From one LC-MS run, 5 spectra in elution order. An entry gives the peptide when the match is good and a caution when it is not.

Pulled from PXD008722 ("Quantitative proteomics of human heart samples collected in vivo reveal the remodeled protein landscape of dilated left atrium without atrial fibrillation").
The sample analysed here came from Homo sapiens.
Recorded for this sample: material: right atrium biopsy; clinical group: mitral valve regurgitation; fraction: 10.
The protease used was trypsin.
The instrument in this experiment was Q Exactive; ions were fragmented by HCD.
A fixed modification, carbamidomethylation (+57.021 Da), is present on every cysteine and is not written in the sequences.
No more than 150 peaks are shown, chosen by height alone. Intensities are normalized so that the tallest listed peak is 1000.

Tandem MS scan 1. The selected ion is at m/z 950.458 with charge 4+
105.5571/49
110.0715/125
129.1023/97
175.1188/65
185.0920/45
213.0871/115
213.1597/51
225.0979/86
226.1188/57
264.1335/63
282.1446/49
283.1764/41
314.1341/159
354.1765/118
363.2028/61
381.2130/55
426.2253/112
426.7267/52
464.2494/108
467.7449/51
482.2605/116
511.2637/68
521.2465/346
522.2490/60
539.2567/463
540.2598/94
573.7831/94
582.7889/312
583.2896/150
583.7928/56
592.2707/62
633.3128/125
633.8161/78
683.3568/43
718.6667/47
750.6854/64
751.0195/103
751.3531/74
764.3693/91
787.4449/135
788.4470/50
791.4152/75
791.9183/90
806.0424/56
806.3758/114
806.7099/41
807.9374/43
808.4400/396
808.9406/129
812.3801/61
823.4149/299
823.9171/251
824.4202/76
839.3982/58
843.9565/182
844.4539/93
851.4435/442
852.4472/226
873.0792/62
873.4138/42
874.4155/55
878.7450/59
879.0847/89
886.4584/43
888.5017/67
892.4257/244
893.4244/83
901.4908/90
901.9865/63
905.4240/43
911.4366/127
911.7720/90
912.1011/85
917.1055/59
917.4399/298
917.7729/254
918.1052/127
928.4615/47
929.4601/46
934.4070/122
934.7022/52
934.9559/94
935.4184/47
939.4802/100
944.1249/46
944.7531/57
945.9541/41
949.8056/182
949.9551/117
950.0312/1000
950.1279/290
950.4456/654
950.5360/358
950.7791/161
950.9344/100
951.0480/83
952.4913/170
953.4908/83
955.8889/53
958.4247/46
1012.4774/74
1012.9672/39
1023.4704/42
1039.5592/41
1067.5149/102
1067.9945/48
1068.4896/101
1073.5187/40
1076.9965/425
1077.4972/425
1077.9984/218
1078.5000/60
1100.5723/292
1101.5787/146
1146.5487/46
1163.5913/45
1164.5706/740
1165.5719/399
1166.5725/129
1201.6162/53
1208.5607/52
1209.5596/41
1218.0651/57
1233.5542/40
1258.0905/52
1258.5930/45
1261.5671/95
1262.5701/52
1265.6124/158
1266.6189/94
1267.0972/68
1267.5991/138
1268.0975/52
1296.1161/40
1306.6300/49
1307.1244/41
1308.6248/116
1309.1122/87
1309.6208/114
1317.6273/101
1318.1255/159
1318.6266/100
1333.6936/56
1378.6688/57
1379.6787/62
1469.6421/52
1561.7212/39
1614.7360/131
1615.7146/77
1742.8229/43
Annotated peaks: 175.1188 (y_1), 683.3568 (y_5), 851.4435 (y_7), 426.2253 (y_7²⁺), 952.4913 (y_8), 1067.5149 (y_9), 1164.5706 (y_10), 582.7889 (y_10²⁺), 1265.6124 (y_11), 633.3128 (y_11²⁺), 823.4149 (y_15²⁺), 225.0979 (b_2), 539.2567 (b_5), 764.3693 (b_7), 892.4257 (b_8), 1233.5542 (b_11), 1561.7212 (b_14), 521.2465 (b_14³⁺), 1012.4774 (b_18²⁺), 1076.9965 (b_19²⁺), 750.6854 (b_20³⁺), 1267.0972 (b_23²⁺), 1317.6273 (b_24²⁺), 878.7450 (b_24³⁺), 1208.5607 (b_33³⁺), 787.4449 (y_7-CH4SO), 467.7449 (y_8-H2O²⁺), 1100.5723 (y_10-CH4SO), 573.7831 (y_10-H2O²⁺), 1201.6162 (y_11-CH4SO), 791.4152 (y_15-CH4SO²⁺), 928.4615 (y_17-H2O²⁺), 874.4155 (b_8-H2O), 1067.9945 (b_19-H2O²⁺), 1068.4896 (b_19-NH3²⁺), 1258.0905 (b_23-H2O²⁺), 1308.6248 (b_24-H2O²⁺), 511.2637 (a_5), 945.9541 (precursor-NH3⁴⁺), 185.0920 (internal-PS), 213.0871 (internal-PD), 226.1188 (internal-PQ), 264.1335 (internal-PPS-H2O), 282.1446 (internal-PPS), 314.1341 (internal-TPD), 354.1765 (internal-PQQ), 381.2130 (internal-PPSV), 482.2605 (internal-PPSVT), 592.2707 (internal-PHEVE), 110.0715 (immonium H), 426.7267 (y_7²⁺ iso1), 540.2598 (b_5 iso1), 583.2896 (y_10²⁺ iso1), 583.7928 (y_10²⁺ iso2), 633.8161 (y_11²⁺ iso1), 751.0195 (b_20³⁺ iso1), 751.3531 (b_20³⁺ iso2), 788.4470 (y_7-CH4SO iso1), 791.9183 (y_15-CH4SO²⁺ iso1), 823.9171 (y_15²⁺ iso1), 824.4202 (y_15²⁺ iso2), 852.4472 (y_7 iso1), 879.0847 (b_24³⁺ iso1), 893.4244 (b_8 iso1), 953.4908 (y_8 iso1), 1077.4972 (b_19²⁺ iso1), 1077.9984 (b_19²⁺ iso2), 1078.5000 (b_19²⁺ iso3), 1101.5787 (y_10-CH4SO iso1), 1165.5719 (y_10 iso1), 1166.5725 (y_10 iso2), 1258.5930 (b_23-H2O²⁺ iso1), 1266.6189 (y_11 iso1), 1267.5991 (b_23²⁺ iso1), 1268.0975 (b_23²⁺ iso2), 1318.1255 (b_24²⁺ iso1), 1318.6266 (b_24²⁺ iso2)
Matches: {"HSQSVPQQPEDEAKPHEVEPPSVTPDTPATM[+15.9949]FLR picked at isotope +1": 0.98}
Formula: C164H253N45O57S; Bonds covered: 16 of 33; Neutral mass: 3797.803 Da (M+1 peak); Stretches of unproven order: H1-S2, Q3-V5, P6-Q7, P9-D11, E12-K14, P15-V18, P21-V23, P28-A29, T30-L33

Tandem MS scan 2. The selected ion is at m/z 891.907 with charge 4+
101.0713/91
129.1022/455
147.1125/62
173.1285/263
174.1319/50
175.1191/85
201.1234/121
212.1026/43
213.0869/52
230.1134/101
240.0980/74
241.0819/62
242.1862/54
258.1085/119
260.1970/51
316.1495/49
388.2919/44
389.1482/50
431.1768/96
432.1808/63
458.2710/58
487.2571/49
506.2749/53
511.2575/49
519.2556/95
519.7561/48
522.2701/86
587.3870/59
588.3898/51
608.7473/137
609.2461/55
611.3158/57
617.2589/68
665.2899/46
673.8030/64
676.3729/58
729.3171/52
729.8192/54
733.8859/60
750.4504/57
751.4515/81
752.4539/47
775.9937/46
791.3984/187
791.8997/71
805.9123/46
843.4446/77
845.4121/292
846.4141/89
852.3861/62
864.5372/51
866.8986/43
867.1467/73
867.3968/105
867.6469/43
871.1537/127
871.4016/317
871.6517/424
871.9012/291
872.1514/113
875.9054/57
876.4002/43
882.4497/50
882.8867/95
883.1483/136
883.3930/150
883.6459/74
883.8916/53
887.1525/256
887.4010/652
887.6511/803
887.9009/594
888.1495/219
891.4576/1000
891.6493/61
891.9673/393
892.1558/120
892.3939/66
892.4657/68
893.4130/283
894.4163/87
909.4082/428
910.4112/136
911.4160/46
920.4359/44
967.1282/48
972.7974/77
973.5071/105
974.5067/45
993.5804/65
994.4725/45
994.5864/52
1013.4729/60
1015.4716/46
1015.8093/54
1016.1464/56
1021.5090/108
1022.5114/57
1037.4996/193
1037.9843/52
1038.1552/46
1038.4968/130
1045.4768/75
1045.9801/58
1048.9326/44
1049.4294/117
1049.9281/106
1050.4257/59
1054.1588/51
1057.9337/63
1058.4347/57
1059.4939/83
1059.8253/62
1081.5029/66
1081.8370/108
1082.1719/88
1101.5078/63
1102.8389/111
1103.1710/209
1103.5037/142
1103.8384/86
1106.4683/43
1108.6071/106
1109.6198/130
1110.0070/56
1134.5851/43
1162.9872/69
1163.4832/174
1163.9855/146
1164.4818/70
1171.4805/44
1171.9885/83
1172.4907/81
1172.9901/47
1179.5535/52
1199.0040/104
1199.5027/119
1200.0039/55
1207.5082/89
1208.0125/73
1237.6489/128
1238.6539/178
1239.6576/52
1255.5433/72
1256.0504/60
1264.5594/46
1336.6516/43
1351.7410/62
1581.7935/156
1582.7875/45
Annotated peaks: 175.1191 (y_1), 522.2701 (y_4), 852.3861 (y_7), 909.4082 (y_8), 1037.4996 (y_9), 519.2556 (y_9²⁺), 611.3158 (y_11²⁺), 1336.6516 (y_12), 920.4359 (y_16²⁺), 1045.4768 (y_18²⁺), 1015.4716 (y_25³⁺), 1102.8389 (y_27³⁺), 258.1085 (b_2), 389.1482 (b_3), 617.2589 (b_9²⁺), 673.8030 (b_10²⁺), 1057.9337 (b_16²⁺), 1171.9885 (b_18²⁺), 1207.5082 (b_19²⁺), 458.2710 (y_4-CH4SO), 845.4121 (y_8-CH4SO), 973.5071 (y_9-CH4SO), 487.2571 (y_9-CH4SO²⁺), 1013.4729 (y_18-CH4SO²⁺), 240.0980 (b_2-H2O), 241.0819 (b_2-NH3), 608.7473 (b_9-NH3²⁺), 665.2899 (b_10-NH3²⁺), 729.3171 (b_11-NH3²⁺), 1048.9326 (b_16-H2O²⁺), 1049.4294 (b_16-NH3²⁺), 1162.9872 (b_18-H2O²⁺), 1163.4832 (b_18-NH3²⁺), 1199.0040 (b_19-NH3²⁺), 1255.5433 (b_20-NH3²⁺), 101.0713 (a_1), 230.1134 (a_2), 887.1525 (precursor-H2O⁴⁺), 887.4010 (precursor-NH3⁴⁺), 891.6493 (precursor⁴⁺), 316.1495 (internal-DSL), 519.7561 (y_9²⁺ iso1), 609.2461 (b_9-NH3²⁺ iso1), 729.8192 (b_11-NH3²⁺ iso1), 846.4141 (y_8-CH4SO iso1), 887.6511 (precursor-NH3⁴⁺ iso1), 887.9009 (precursor-NH3⁴⁺ iso2), 888.1495 (precursor-NH3⁴⁺ iso3), 910.4112 (y_8 iso1), 911.4160 (y_8 iso2), 974.5067 (y_9-CH4SO iso1), 1015.8093 (y_25³⁺ iso1), 1016.1464 (y_25³⁺ iso2), 1038.4968 (y_9 iso1), 1045.9801 (y_18²⁺ iso1), 1049.9281 (b_16-NH3²⁺ iso1), 1050.4257 (b_16-NH3²⁺ iso2), 1058.4347 (b_16²⁺ iso1), 1103.1710 (y_27³⁺ iso1), 1103.5037 (y_27³⁺ iso2), 1103.8384 (y_27³⁺ iso3), 1163.9855 (b_18-NH3²⁺ iso1), 1164.4818 (b_18-NH3²⁺ iso2), 1172.4907 (b_18²⁺ iso1), 1172.9901 (b_18²⁺ iso2), 1199.5027 (b_19-NH3²⁺ iso1), 1200.0039 (b_19-NH3²⁺ iso2), 1208.0125 (b_19²⁺ iso1), 1256.0504 (b_20-NH3²⁺ iso1)
Matches: {"QEMMEYRHQIQSYTCEIDALKGTNDSLM[+15.9949]R picked at isotope +1": 0.99}
Formula: C147H235N43O52S4; Bonds covered: 16 of 28; Neutral mass: 3563.599 Da (M+1 peak); Stretches of unproven order: Q1-E2, E5-Q9, S12-Y13, T14-E16, T23-D25, S26-M28

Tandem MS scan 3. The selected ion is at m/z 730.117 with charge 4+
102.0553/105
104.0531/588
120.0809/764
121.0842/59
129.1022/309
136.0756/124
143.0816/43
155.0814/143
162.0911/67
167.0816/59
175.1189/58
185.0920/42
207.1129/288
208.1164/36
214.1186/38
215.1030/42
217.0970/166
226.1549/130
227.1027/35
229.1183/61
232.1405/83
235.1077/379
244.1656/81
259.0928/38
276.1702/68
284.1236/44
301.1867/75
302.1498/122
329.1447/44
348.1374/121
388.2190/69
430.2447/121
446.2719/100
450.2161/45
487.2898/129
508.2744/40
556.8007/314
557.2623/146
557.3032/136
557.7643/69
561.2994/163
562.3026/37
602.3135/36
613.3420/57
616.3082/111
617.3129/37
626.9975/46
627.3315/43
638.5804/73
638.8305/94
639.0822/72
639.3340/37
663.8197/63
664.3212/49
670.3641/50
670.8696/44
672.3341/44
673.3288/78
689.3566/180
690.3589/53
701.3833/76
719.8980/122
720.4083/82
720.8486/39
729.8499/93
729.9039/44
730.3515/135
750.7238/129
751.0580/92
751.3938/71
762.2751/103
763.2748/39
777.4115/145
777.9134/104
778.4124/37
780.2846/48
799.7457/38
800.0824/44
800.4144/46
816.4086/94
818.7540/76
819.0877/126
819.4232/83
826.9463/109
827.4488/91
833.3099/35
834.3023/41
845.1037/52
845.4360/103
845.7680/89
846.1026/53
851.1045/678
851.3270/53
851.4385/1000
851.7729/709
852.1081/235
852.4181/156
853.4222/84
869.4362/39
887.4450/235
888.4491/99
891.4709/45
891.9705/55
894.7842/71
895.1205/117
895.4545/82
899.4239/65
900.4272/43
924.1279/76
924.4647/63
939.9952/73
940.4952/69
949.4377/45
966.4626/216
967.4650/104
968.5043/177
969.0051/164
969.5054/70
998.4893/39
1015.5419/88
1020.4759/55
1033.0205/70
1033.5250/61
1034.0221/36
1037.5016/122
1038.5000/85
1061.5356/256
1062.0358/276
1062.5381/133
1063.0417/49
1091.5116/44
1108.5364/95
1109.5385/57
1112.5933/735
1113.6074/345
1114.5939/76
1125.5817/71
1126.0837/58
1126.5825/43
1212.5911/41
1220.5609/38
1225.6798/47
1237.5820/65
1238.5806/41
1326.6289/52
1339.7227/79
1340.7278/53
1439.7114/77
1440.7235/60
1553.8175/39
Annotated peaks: 244.1656 (y_2), 301.1867 (y_3), 388.2190 (y_4), 487.2898 (y_5), 602.3135 (y_6), 701.3833 (y_7), 816.4086 (y_8), 887.4450 (y_9), 1015.5419 (y_10), 508.2744 (y_10²⁺), 1112.5933 (y_11), 556.8007 (y_11²⁺), 1225.6798 (y_12), 613.3420 (y_12²⁺), 1339.7227 (y_13), 670.3641 (y_13²⁺), 719.8980 (y_14²⁺), 1553.8175 (y_15), 777.4115 (y_15²⁺), 826.9463 (y_16²⁺), 891.4709 (y_17²⁺), 939.9952 (y_18²⁺), 626.9975 (y_18³⁺), 968.5043 (y_19²⁺), 1033.0205 (y_20²⁺), 1061.5356 (y_21²⁺), 1125.5817 (y_22²⁺), 750.7238 (y_22³⁺), 799.7457 (y_23³⁺), 818.7540 (y_24³⁺), 851.1045 (y_25³⁺), 638.5804 (y_25⁴⁺), 894.7842 (y_26³⁺), 235.1077 (b_2), 1108.5364 (b_21²⁺), 129.1022 (y_1-H2O), 226.1549 (y_2-H2O), 869.4362 (y_9-H2O), 217.0970 (b_2-H2O), 348.1374 (b_3-H2O), 207.1129 (a_2), 155.0814 (internal-PG), 214.1186 (internal-VN), 215.1030 (internal-VD), 227.1027 (internal-PE), 229.1183 (internal-EV), 276.1702 (internal-FK), 284.1236 (internal-EGP), 302.1498 (internal-PGF), 329.1447 (internal-DVN), 430.2447 (internal-PGFK), 616.3082 (internal-PGFKGE), 102.0553 (immonium E), 104.0531 (immonium M), 120.0809 (immonium F), 121.0842 (immonium F iso1), 208.1164 (a_2 iso1), 557.3032 (y_11²⁺ iso1), 617.3129 (internal-PGFKGE iso1), 627.3315 (y_18³⁺ iso1), 638.8305 (y_25⁴⁺ iso1), 639.0822 (y_25⁴⁺ iso2), 639.3340 (y_25⁴⁺ iso3), 670.8696 (y_13²⁺ iso1), 751.0580 (y_22³⁺ iso1), 751.3938 (y_22³⁺ iso2), 777.9134 (y_15²⁺ iso1), 778.4124 (y_15²⁺ iso2), 800.0824 (y_23³⁺ iso1), 800.4144 (y_23³⁺ iso2), 819.0877 (y_24³⁺ iso1), 819.4232 (y_24³⁺ iso2), 827.4488 (y_16²⁺ iso1), 851.4385 (y_25³⁺ iso1), 851.7729 (y_25³⁺ iso2), 852.1081 (y_25³⁺ iso3), 888.4491 (y_9 iso1), 891.9705 (y_17²⁺ iso1), 895.1205 (y_26³⁺ iso1), 895.4545 (y_26³⁺ iso2), 940.4952 (y_18²⁺ iso1), 969.0051 (y_19²⁺ iso1), 969.5054 (y_19²⁺ iso2), 1033.5250 (y_20²⁺ iso1), 1034.0221 (y_20²⁺ iso2), 1062.0358 (y_21²⁺ iso1), 1062.5381 (y_21²⁺ iso2), 1063.0417 (y_21²⁺ iso3), 1126.0837 (y_22²⁺ iso1), 1126.5825 (y_22²⁺ iso2), 1340.7278 (y_13 iso1)
Matches: {"FSMPGFKGEGPEVDVNLPKADVDVSGPK picked at isotope +1": 0.99}
Formula: C130H202N32O42S; Bonds covered: 25 of 27; Neutral mass: 2916.439 Da (M+1 peak); Stretches of unproven order: F1-S2, P27-K28

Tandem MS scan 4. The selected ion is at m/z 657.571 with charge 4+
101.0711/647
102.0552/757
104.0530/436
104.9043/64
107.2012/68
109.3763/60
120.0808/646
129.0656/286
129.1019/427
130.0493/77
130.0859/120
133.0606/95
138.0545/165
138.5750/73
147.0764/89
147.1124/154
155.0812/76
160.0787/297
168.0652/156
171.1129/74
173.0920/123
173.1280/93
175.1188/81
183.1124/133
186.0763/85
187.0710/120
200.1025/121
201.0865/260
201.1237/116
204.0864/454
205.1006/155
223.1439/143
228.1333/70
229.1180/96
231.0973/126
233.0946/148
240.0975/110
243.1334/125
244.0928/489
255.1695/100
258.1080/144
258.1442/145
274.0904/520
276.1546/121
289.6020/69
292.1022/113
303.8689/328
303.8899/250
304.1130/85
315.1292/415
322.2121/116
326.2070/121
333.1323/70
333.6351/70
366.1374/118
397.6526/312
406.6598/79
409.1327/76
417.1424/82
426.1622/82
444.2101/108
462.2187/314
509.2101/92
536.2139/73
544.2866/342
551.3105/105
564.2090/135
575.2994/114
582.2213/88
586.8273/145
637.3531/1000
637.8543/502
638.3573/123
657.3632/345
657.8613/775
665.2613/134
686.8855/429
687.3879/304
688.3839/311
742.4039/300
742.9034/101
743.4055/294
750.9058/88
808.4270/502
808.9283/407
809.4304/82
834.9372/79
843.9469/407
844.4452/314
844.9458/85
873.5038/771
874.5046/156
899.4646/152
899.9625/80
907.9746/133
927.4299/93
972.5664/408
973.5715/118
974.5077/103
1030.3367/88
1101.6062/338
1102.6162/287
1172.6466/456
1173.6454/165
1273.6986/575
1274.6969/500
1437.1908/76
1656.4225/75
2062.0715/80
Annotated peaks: 147.1124 (y_1), 276.1546 (y_2), 462.2187 (y_4), 575.2994 (y_5), 688.3839 (y_6), 873.5038 (y_8), 972.5664 (y_9), 1101.6062 (y_10), 551.3105 (y_10²⁺), 1172.6466 (y_11), 586.8273 (y_11²⁺), 1273.6986 (y_12), 637.3531 (y_12²⁺), 686.8855 (y_13²⁺), 808.4270 (y_15²⁺), 843.9469 (y_16²⁺), 907.9746 (y_17²⁺), 233.0946 (b_2), 582.2213 (b_5), 129.1019 (y_1-H2O), 130.0859 (y_1-NH3), 258.1442 (y_2-H2O), 444.2101 (y_4-H2O), 742.4039 (y_14-NH3²⁺), 834.9372 (y_16-H2O²⁺), 899.4646 (y_17-NH3²⁺), 417.1424 (b_4-H2O), 564.2090 (b_5-H2O), 665.2613 (b_6-H2O), 205.1006 (a_2), 155.0812 (internal-TA-H2O), 171.1129 (internal-LG), 173.0920 (internal-TA), 173.1280 (internal-VT-CO), 183.1124 (internal-VT-H2O), 187.0710 (internal-AD), 200.1025 (internal-QA), 201.0865 (internal-AE), 201.1237 (internal-VT), 228.1333 (internal-QV), 229.1180 (internal-EV), 231.0973 (internal-TE), 240.0975 (internal-EQ-H2O), 244.0928 (internal-DQ), 258.1080 (internal-EQ), 304.1130 (internal-TDS), 315.1292 (internal-QAD), 101.0711 (immonium Q), 102.0552 (immonium E), 104.0530 (immonium M), 120.0808 (immonium F), 637.8543 (y_12²⁺ iso1), 638.3573 (y_12²⁺ iso2), 687.3879 (y_13²⁺ iso1), 742.9034 (y_14-NH3²⁺ iso1), 808.9283 (y_15²⁺ iso1), 809.4304 (y_15²⁺ iso2), 844.4452 (y_16²⁺ iso1), 844.9458 (y_16²⁺ iso2), 874.5046 (y_8 iso1), 899.9625 (y_17-NH3²⁺ iso1), 973.5715 (y_9 iso1), 1102.6162 (y_10 iso1), 1173.6454 (y_11 iso1), 1274.6969 (y_12 iso1)
Matches: {"MTDSFTEQADQVTAEVGKLLGEEK picked at isotope +1": 0.99}
Formula: C111H180N28O43S; Bonds covered: 16 of 23; Neutral mass: 2626.255 Da (M+1 peak); Stretches of unproven order: M1-T2, D3-F5, T6-E7, D10-Q11, G17-K18, G21-E22

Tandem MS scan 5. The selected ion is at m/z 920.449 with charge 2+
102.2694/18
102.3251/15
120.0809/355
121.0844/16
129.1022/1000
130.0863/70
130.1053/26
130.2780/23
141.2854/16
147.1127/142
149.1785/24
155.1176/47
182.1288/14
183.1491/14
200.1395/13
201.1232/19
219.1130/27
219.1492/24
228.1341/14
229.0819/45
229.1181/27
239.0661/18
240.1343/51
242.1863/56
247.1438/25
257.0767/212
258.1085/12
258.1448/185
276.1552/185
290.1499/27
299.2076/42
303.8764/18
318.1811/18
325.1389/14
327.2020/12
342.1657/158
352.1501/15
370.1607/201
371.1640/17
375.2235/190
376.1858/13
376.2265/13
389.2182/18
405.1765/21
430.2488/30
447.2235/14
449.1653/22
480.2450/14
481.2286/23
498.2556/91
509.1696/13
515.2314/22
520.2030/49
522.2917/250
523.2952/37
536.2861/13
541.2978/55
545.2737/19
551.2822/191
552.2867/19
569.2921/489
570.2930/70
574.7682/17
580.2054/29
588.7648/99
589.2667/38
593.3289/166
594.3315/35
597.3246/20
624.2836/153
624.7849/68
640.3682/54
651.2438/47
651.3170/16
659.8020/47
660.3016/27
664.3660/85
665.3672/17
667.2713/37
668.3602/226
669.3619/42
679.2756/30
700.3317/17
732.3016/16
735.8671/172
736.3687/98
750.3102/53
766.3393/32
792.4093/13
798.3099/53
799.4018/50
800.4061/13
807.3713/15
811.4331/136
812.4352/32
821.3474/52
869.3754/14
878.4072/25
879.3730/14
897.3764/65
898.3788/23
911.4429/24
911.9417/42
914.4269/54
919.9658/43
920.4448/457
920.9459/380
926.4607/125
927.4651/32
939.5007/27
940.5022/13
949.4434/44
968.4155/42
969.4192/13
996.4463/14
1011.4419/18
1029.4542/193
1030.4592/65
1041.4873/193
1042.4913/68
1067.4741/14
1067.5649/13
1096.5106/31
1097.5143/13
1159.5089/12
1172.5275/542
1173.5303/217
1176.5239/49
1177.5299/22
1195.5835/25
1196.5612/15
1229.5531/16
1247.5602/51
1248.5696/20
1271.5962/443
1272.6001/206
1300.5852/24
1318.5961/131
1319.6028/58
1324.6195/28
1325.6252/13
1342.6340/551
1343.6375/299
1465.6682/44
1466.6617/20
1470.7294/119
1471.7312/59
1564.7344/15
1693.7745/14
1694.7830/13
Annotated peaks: 147.1127 (y_1), 276.1552 (y_2), 375.2235 (y_3), 522.2917 (y_4), 593.3289 (y_5), 664.3660 (y_6), 811.4331 (y_7), 926.4607 (y_8), 1041.4873 (y_9), 799.4018 (b_7), 914.4269 (b_8), 1029.4542 (b_9), 515.2314 (b_9²⁺), 1176.5239 (b_10), 588.7648 (b_10²⁺), 1247.5602 (b_11), 624.2836 (b_11²⁺), 1318.5961 (b_12), 659.8020 (b_12²⁺), 1465.6682 (b_13), 1564.7344 (b_14), 1693.7745 (b_15), 129.1022 (y_1-H2O), 130.0863 (y_1-NH3), 258.1448 (y_2-H2O), 1011.4419 (b_9-H2O), 1229.5531 (b_11-H2O), 1300.5852 (b_12-H2O), 911.4429 (precursor-H2O²⁺), 920.4448 (precursor²⁺), 290.1499 (internal-FAA), 299.2076 (internal-KAV), 318.1811 (internal-AFV), 376.1858 (internal-FVE), 389.2182 (internal-AAFV), 405.1765 (internal-DFAA), 447.2235 (internal-AFVE), 449.1653 (internal-DDFA), 120.0809 (immonium F), 121.0844 (immonium F iso1), 130.1053 (y_1-H2O iso1), 376.2265 (y_3 iso1), 523.2952 (y_4 iso1), 589.2667 (b_10²⁺ iso1), 594.3315 (y_5 iso1), 624.7849 (b_11²⁺ iso1), 660.3016 (b_12²⁺ iso1), 665.3672 (y_6 iso1), 800.4061 (b_7 iso1), 812.4352 (y_7 iso1), 911.9417 (precursor-H2O²⁺ iso1), 920.9459 (precursor²⁺ iso1), 927.4651 (y_8 iso1), 1030.4592 (b_9 iso1), 1042.4913 (y_9 iso1), 1177.5299 (b_10 iso1), 1248.5696 (b_11 iso1), 1319.6028 (b_12 iso1), 1466.6617 (b_13 iso1), 1694.7830 (b_15 iso1)
Matches: {"EQ[-17.0265]LKAVM[+15.9949]DDFAAFVEK": 0.65}
Neutral mass: 1838.883 Da